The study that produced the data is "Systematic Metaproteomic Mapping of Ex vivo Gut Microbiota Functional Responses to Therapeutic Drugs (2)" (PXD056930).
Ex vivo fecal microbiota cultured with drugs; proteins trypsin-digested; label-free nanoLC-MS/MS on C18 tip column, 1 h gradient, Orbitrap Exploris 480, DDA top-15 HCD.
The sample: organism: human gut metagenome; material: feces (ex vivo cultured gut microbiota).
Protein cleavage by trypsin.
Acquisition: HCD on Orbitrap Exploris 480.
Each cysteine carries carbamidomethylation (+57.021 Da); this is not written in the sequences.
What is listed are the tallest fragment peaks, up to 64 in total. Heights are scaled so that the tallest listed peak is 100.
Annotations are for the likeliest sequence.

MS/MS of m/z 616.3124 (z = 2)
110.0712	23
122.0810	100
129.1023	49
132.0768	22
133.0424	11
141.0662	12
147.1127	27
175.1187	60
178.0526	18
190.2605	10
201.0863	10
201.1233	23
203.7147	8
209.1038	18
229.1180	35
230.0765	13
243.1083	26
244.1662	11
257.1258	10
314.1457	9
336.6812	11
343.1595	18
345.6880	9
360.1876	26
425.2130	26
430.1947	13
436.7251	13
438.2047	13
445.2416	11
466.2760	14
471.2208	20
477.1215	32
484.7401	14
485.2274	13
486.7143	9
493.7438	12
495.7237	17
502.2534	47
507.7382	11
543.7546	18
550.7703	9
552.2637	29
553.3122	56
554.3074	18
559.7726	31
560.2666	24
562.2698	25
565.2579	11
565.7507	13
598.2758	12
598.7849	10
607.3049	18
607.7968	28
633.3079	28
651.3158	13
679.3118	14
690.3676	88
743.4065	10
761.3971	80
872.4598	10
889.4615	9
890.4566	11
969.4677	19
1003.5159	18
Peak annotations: y1 +K at 147.1127 | y3 +YR at 466.2760 | y4 +S at 553.3122 | y5 +H at 690.3676 | y5^2+ at 345.6880 | y6 +A at 761.3971 | y7 +Q at 889.4615 | y7^2+ at 445.2416 | y8 +N at 1003.5159 | y8^2+ at 502.2534 | y9^2+ +D at 559.7726 | b2 +LD at 229.1180 | b3 +N at 343.1595 | b4 +Q at 471.2208 | b6 +AH at 679.3118 | y1-H2O at 129.1023 | y5-H2O^2+ at 336.6812 | y6-H2O at 743.4065 | y7-NH3^2+ at 436.7251 | y8-NH3^2+ at 493.7438 | y9-H2O^2+ at 550.7703 | a2 at 201.1233 | a6 at 651.3158 | prec-H2O^2+ at 607.3049 | prec-NH3^2+ at 607.7968 | int. AH at 209.1038 | int. DN at 230.0765 | int. NQ at 243.1083 | int. NQA at 314.1457 | imm. H at 110.0712
Match: LDNQAHSYRK
Estimated confidence: 99%
Chemical formula: C52H82N18O17
Mass error: -0.2 ppm
Share of listed intensity explained: 53%
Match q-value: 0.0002
Measured neutral mass: 1230.610 Da